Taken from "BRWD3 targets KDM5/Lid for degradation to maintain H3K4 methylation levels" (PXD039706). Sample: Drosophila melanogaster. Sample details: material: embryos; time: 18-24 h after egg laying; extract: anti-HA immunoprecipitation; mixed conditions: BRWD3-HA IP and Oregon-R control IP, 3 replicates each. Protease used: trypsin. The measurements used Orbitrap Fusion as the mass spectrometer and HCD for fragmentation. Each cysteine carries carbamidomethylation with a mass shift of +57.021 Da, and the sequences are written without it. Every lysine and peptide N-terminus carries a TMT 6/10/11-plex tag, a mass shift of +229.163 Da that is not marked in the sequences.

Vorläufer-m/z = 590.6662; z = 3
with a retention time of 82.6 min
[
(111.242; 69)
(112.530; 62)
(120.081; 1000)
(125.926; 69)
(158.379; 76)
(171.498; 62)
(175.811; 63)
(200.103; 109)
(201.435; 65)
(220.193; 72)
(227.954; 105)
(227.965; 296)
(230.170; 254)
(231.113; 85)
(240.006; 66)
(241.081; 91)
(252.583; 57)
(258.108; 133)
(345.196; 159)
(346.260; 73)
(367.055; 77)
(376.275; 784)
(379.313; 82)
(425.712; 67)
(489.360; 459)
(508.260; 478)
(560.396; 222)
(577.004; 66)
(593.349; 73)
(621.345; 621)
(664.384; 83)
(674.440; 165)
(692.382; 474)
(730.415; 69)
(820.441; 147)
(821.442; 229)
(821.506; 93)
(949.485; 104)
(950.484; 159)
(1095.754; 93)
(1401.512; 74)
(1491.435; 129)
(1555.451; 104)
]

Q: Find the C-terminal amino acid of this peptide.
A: Lysine, i.e. K.

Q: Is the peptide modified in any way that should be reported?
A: No modifications to list.

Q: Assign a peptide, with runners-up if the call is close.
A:
  DYLAQEFNALK | 0.99

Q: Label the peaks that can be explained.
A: 120.08 (imm F), 200.10 (internal AQ), 230.17 (tag ion), 258.11 (internal QE), 345.20 (b1), 376.28 (y1), 489.36 (y2), 508.26 (b2), 560.40 (y3), 593.35 (a3), 621.35 (b3), 664.38 (a4), 674.44 (y4), 692.38 (b4), 820.44 (b5), 821.51 (y5), 949.49 (b6)

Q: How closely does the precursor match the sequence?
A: +0.1 ppm, based on a calculated m/z of 590.6661.

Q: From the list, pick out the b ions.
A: b1, b2, b3, b4, b5 and b6.